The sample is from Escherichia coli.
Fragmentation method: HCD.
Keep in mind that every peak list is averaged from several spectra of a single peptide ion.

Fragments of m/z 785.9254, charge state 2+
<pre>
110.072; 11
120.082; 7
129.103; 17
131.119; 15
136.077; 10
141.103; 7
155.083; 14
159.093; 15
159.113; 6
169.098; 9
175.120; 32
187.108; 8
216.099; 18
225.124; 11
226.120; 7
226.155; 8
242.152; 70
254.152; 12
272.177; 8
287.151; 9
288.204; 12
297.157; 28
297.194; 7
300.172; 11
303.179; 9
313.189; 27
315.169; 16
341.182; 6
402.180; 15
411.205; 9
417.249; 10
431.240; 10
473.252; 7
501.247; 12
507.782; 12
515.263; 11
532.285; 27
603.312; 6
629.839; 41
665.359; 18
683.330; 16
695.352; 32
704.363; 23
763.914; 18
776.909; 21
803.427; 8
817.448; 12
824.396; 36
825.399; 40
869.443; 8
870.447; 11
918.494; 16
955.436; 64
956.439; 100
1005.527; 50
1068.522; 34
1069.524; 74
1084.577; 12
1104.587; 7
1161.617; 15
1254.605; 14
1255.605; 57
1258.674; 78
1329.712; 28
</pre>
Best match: LQAPGVSTITADEIR, 0.99
Elemental formula: C67H115N19O24
Monoisotopic mass: 1569.8362 Da
Intensity explained: 37%
Protein match: Ferrienterobactin receptor (fepA, P05825)
Residues: 45-59
Ions assigned: 175.12 [y1], 288.20 [y2], 417.25 [y3], 603.31 [y5], 704.36 [y6], 817.45 [y7], 918.49 [y8], 1005.53 [y9], 1104.59 [y10], 1161.62 [y11], 1258.67 [y12], 629.84 [y12^2+], 1329.71 [y13], 665.36 [y13^2+], 242.15 [b2], 313.19 [b3], 225.12 [b2-NH3], 226.12 [internal APG], 254.15 [internal PGV], 297.16 [internal QAP], 341.18 [internal PGVS]